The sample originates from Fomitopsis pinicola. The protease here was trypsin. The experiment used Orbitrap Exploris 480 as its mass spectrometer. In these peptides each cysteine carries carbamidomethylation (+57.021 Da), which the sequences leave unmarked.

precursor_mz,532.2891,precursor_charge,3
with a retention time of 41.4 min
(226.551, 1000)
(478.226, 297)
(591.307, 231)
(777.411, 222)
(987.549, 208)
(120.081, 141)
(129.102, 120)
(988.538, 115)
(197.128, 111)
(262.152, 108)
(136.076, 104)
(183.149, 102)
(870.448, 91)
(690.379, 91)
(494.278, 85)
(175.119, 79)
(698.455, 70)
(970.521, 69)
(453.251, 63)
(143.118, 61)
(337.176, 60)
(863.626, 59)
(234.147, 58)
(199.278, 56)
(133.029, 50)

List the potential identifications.
QLQTHPLSVLSESR
Match confidence: secure
Could also be: none

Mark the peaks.
y(1)+ (175.119), y(2)+ (262.152), y(6)-NH3++ (337.176), b(8)++ (453.251), y(4)+ (478.226), y(9)++ (494.278), y(5)+ (591.307), y(6)+ (690.379), y(7)+ (777.411), y(9)-NH3+ (970.521), y(9)+ (987.549)

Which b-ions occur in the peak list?
b8.

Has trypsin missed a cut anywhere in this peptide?
The peptide contains none.

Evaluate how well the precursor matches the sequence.
The m/z calculates to 532.2898, so the error is -1.3 ppm.